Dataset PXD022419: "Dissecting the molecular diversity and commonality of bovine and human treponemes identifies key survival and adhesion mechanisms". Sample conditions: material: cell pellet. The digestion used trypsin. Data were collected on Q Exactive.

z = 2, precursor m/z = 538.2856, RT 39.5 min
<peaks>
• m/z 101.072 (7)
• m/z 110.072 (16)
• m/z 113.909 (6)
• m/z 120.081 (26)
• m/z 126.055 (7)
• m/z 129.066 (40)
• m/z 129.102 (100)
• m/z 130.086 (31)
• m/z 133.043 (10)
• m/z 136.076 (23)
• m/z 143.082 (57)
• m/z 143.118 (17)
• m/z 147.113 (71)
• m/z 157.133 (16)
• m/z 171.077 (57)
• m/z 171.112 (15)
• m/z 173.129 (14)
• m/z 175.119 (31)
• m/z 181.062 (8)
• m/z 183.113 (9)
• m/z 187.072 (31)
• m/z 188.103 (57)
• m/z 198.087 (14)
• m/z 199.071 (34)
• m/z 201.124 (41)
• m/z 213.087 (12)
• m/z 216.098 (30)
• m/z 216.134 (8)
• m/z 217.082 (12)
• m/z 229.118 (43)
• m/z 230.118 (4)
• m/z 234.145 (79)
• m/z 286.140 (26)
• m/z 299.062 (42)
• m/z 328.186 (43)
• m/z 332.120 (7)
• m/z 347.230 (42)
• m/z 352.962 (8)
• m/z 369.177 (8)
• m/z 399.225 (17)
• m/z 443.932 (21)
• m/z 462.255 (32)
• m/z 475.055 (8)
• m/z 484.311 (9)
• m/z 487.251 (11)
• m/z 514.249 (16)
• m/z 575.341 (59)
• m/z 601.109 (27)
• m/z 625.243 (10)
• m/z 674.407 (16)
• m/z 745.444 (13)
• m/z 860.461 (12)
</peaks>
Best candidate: NTDAVLDISK
Estimated confidence: confident, 99%
Precursor mass error: +0.9 ppm; Backbone bonds with an ion: 8 of 9; Protein: Phosphoribosylformylglycinamidine cyclo-ligase (purM, A0A0B7GSA3); Location: 263-272; Measured neutral mass: 1074.557 Da; Order not shown by the fragments: N1-T2
Peak annotations: 129.102 = y1-H2O; 130.086 = y1-NH3; 147.113 = y1; 188.103 = a2; 198.087 = b2-H2O; 199.071 = b2-NH3; 216.098 = b2; 216.134 = y2-H2O; 234.145 = y2; 286.140 = internal-DAV; 328.186 = internal-VLD; 347.230 = y3; 399.225 = internal-DAVL; 462.255 = y4; 575.341 = y5; 674.407 = y6; 745.444 = y7